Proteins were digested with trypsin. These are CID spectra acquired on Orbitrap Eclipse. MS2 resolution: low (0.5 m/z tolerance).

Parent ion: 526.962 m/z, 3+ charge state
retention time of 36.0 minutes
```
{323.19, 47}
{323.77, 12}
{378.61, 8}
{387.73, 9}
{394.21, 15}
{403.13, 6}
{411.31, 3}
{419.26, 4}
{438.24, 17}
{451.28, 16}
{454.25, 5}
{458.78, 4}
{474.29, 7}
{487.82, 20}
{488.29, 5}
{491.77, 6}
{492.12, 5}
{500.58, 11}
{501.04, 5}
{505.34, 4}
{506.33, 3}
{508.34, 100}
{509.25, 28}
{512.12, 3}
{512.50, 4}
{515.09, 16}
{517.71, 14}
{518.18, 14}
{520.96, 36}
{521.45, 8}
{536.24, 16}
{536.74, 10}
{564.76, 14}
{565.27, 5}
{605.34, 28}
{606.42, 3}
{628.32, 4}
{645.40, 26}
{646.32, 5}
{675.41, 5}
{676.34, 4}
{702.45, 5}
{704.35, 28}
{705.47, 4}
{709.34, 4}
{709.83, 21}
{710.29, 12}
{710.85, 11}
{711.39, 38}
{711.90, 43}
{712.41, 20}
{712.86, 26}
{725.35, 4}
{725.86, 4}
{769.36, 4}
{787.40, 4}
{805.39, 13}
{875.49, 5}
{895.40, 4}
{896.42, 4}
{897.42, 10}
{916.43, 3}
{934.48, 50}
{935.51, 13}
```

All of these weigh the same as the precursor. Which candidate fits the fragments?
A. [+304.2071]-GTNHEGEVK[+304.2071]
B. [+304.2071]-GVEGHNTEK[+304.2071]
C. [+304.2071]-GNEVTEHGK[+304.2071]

The peptide is [+304.2071]-GNEVTEHGK[+304.2071] (C). The b and y ion matches total 3 for A, 3 for B and 14 for C.

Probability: 0.99
Ions assigned:
m/z 323.19: y3^2+
m/z 387.73: y4^2+
m/z 394.21: b5-H2O^2+
m/z 438.24: y5^2+
m/z 451.28: y1
m/z 487.82: y6^2+
m/z 508.34: y2
m/z 509.25: y2 iso1
m/z 520.96: prec-H2O^3+
m/z 536.24: b7^2+
m/z 564.76: b8^2+
m/z 605.34: b3
m/z 606.42: b3 iso1
m/z 645.40: y3
m/z 646.32: y3 iso1
m/z 704.35: b4
m/z 705.47: b4 iso1
m/z 787.40: b5-H2O
m/z 805.39: b5
m/z 875.49: y5
m/z 916.43: b6-H2O
m/z 934.48: b6
m/z 935.51: b6 iso1